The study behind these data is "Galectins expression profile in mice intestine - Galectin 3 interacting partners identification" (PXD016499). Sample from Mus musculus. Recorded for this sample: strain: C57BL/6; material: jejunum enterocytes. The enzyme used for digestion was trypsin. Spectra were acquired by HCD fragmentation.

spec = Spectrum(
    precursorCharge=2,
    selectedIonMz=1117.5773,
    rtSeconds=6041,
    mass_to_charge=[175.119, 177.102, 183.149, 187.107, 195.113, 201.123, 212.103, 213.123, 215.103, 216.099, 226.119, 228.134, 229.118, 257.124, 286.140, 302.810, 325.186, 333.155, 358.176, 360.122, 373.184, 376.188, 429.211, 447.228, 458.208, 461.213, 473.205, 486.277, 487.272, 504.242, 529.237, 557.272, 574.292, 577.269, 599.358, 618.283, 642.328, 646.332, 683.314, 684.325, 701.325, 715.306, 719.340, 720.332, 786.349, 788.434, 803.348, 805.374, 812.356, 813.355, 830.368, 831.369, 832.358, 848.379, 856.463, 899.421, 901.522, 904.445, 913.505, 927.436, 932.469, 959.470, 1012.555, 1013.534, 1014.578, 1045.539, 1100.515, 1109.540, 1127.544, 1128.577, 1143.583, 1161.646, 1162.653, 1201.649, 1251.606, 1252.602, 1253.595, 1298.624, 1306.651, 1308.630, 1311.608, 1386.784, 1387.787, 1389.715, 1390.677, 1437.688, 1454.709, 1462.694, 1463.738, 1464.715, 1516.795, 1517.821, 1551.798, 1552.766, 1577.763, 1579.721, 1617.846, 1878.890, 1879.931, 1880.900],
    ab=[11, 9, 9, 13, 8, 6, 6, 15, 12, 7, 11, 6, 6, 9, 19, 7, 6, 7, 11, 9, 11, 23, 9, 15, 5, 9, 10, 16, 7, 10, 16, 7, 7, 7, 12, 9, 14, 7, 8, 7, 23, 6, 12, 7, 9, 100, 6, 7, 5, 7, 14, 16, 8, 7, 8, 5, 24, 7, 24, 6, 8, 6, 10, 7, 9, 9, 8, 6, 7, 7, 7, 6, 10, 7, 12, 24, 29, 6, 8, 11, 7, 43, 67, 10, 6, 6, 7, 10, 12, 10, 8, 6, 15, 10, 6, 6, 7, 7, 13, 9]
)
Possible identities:
- (ac)-LGYAGNTEPQFIIPSC(cam)IAIK | less likely, 35%
Precursor neutral mass: 2233.140 Da
Annotation:
  195.113 b2-H2O
  213.123 b2
  358.176 b3-H2O
  376.188 b3
  429.211 b4-H2O
  447.228 b4
  458.208 IPSC(cam) internal
  504.242 b5
  599.358 PQFII internal
  618.283 b6
  642.328 PSC(cam)IAI internal
  701.325 b7-H2O
  719.340 b7
  788.434 y7
  830.368 b8-H2O
  848.379 b8
  901.522 y8
  927.436 b9-H2O
  1386.784 y12
  1387.787 y12 13C